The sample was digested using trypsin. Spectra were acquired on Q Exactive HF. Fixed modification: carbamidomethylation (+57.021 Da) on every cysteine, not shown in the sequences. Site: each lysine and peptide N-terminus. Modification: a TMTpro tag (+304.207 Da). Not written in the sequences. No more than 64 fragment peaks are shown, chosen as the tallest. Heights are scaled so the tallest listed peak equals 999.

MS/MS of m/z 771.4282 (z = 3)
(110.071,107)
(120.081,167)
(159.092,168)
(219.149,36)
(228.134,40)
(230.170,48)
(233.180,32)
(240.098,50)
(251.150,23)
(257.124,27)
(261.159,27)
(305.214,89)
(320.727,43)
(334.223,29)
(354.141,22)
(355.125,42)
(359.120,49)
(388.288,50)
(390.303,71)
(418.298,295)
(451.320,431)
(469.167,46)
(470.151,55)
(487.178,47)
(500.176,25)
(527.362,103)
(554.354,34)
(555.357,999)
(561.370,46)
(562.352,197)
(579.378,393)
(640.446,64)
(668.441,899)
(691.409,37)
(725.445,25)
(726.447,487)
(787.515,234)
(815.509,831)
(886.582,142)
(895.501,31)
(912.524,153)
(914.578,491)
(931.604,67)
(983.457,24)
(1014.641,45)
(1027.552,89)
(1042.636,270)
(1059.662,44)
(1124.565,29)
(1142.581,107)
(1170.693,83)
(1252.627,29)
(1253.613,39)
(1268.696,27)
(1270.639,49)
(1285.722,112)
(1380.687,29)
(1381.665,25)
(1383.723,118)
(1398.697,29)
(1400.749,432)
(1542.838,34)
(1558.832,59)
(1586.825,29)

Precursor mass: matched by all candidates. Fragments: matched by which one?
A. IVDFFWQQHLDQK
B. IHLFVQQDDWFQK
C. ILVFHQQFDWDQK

Answer: B (IHLFVQQDDWFQK). Number of matched b and y ions: 3 for A, 18 for B and 9 for C.

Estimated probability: 99%
Assignments: 110.071 (Imm-H); 120.081 (Imm-F); 159.092 (Imm-W); 228.134 (internal-VQ); 251.150 (internal-HL); 257.124 (internal-QQ); 261.159 (internal-LF); 305.214 (intact tag); 359.120 (internal-QDD); 390.303 (a1); 418.298 (b1); 451.320 (y1); 487.178 (internal-QQDD); 527.362 (a2); 555.357 (b2); 561.370 (y2-H2O); 562.352 (y2-NH3); 579.378 (y2); 640.446 (a3); 668.441 (b3); 726.447 (y3); 787.515 (a4); 815.509 (b4); 886.582 (a5); 895.501 (y4-NH3); 912.524 (y4); 914.578 (b5); 1014.641 (a6); 1027.552 (y5); 1042.636 (b6); 1124.565 (y6-H2O); 1142.581 (y6); 1170.693 (b7); 1252.627 (y7-H2O); 1253.613 (y7-NH3); 1268.696 (b8-NH3); 1270.639 (y7); 1285.722 (b8); 1380.687 (y8-H2O); 1381.665 (y8-NH3); 1383.723 (b9-NH3); 1398.697 (y8); 1400.749 (b9); 1558.832 (a10); 1586.825 (b10)